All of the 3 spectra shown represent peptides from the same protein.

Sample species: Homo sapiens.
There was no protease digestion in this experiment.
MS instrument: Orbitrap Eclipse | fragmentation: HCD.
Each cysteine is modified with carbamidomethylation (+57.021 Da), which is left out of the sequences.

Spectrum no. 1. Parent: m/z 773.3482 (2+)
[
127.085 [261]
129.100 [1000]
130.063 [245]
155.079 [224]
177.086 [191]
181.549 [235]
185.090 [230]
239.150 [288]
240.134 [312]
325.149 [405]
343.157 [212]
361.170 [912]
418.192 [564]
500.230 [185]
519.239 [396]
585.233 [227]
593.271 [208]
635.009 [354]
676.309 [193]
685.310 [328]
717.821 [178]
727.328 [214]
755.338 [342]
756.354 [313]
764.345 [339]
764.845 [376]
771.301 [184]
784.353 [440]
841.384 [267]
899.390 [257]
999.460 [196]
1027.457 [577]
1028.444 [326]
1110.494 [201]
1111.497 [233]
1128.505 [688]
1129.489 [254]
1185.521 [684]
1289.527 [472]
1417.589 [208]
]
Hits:
* KQSESSHGWTGPSTG (confidence 0.99)
Explained peaks: 361.170 is y4 | 1128.505 is b10 | 1185.521 is b11 | 1027.457 is b9 | 418.192 is y5 | 1289.527 is y13 | 784.353 is b7 | 519.239 is y6 | 764.845 is precursor-NH3 2+ | 764.345 is precursor-H2O 2+ | 685.310 is b13 2+ | 240.134 is b2-NH3 | 239.150 is b2-H2O | 841.384 is b8 | 127.085 is int(GP-CO) | 899.390 is y9 | 1111.497 is b10-H2O 13C | 185.090 is int(PS) | 155.079 is int(GP) | 727.328 is b14-NH3 2+ | 343.157 is y4-H2O | 593.271 is b11 2+ | 1417.589 is y14 | 1110.494 is b10-H2O | 999.460 is a9 | 676.309 is b13-H2O 2+ | 177.086 is y2

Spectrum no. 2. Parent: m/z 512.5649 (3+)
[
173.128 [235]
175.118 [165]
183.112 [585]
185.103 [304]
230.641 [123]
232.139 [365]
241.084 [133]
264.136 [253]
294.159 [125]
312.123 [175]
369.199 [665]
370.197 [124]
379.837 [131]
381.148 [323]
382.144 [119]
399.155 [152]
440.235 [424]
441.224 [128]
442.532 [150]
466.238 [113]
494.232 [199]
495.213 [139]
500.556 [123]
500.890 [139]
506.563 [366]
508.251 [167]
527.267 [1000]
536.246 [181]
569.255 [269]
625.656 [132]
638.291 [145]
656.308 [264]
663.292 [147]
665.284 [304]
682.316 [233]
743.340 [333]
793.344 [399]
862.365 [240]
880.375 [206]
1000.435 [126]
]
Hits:
* [Gln->pyro-Glu]-QVSTHEQSESAHGR (confidence 0.99)
Explained peaks: 527.267 is y5 | 369.199 is y3 | 183.112 is a2 | 440.235 is y4 | 793.344 is b7 | 506.563 is precursor-H2O 3+ | 232.139 is y2 | 743.340 is y7 | 185.103 is y3 2+ | 665.284 is b6 | 569.255 is y10 2+ | 656.308 is y6 | 264.136 is y5 2+ | 862.365 is b8-H2O | 880.375 is b8 | 536.246 is b5 | 508.251 is a5 | 175.118 is y1 | 442.532 is y12 3+ | 663.292 is y12 2+ | 638.291 is y6-H2O | 1000.435 is y9

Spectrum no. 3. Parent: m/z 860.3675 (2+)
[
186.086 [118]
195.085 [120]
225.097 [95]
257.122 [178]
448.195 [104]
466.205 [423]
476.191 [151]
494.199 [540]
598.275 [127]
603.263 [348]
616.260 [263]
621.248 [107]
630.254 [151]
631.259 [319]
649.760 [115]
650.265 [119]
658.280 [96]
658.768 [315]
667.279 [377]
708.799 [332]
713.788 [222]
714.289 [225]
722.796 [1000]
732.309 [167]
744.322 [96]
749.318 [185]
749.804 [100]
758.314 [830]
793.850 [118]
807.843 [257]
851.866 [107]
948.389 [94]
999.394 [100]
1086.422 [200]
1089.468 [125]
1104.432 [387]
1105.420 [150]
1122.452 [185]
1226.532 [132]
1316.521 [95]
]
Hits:
* [Gln->pyro-Glu]-QSGTHHTESSSHGQAVS (confidence 0.99)
Explained peaks: 722.796 is b14 2+ | 758.314 is b15 2+ | 494.199 is b5 | 466.205 is a5 | 1104.432 is b11-H2O | 603.263 is a6 | 631.259 is b6 | 658.768 is b13 2+ | 807.843 is b16 2+ | 714.289 is b7-H2O | 713.788 is b14-H2O 2+ | 1122.452 is b11 | 749.318 is b15-H2O 2+ | 257.122 is int(GQA) | 732.309 is b7 | 630.254 is b12 2+ | 476.191 is b5-H2O | 1105.420 is b11-NH3 | 1226.532 is y12 | 1089.468 is y11 | 650.265 is b13-NH3 2+ | 186.086 is int(GQ) | 649.760 is b13-H2O 2+ | 851.866 is precursor-NH3 2+ | 621.248 is b12-H2O 2+ | 749.804 is b15-NH3 2+ | 225.097 is int(SH) | 1316.521 is b13 | 948.389 is b9

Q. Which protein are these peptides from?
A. Filaggrin (FLG, P20930).